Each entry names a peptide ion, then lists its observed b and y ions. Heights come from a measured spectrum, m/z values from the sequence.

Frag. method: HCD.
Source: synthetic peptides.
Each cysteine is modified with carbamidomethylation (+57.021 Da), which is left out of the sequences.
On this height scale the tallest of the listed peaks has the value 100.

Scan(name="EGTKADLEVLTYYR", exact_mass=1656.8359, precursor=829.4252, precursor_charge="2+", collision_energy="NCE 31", moz=[175.119,187.071,288.119,338.182,416.214,487.251,501.246,602.293,685.869,715.377,736.393,764.904,814.446,844.405,943.473,1056.557,1171.599,1242.636,1370.731], h=[14.0,4.0,5.0,8.0,8.0,15.0,13.0,34.0,29.0,37.0,7.0,12.0,40.0,4.0,54.0,55.0,82.0,100.0,6.0], label=["y1","b2","b3","y2","b4","b5","y3","y4","y11 2+","y5","y12 2+","y13 2+","y6","b8","b9","b10","y9","y10","y11"])

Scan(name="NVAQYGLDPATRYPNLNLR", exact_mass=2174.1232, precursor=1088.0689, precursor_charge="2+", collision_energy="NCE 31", moz=[175.119,214.119,285.156,413.214,657.867,726.426,861.410,889.489,1314.728], h=[3.7,2.4,2.4,1.2,100.0,2.4,2.4,2.4,4.9], label=["y1","b2","b3","b4","y11 2+","y6","b8","y7","y11"])

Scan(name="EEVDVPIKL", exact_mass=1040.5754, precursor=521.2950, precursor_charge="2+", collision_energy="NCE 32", moz=[132.102,259.092,260.197,358.161,373.281,470.334,473.188,569.402,572.256,684.429,783.497,912.540], h=[3.0,24.0,65.0,1.0,5.0,100.0,6.0,24.0,2.0,30.0,21.0,2.0], label=["y1","b2","y2","b3","y3","y4","b4","y5","b5","y6","y7","y8"])

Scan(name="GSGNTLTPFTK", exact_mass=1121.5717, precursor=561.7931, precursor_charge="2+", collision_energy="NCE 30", moz=[145.061,147.113,248.160,316.125,395.229,417.173,492.282,530.257,593.329,631.305,706.413,807.461,921.504,978.525], h=[19.0,11.0,20.0,8.0,24.0,6.0,100.0,3.0,69.0,2.0,46.0,37.0,7.0,17.0], label=["b2","y1","y2","b4","y3","b5","y4","b6","y5","b7","y6","y7","y8","y9"])

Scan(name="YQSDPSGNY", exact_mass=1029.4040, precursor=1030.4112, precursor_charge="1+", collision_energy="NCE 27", moz=[292.129,296.124,353.146,379.161,440.178,494.188,537.230,591.241,652.257,678.273,735.294,739.289,849.337,867.348], h=[11.0,2.0,3.0,2.0,2.0,9.0,100.0,2.0,10.0,5.0,7.0,8.0,10.0,2.0], label=["b2","y2","y3","b3","y4","b4","y5","b5","y6","b6","b7","y7","b8","y8"])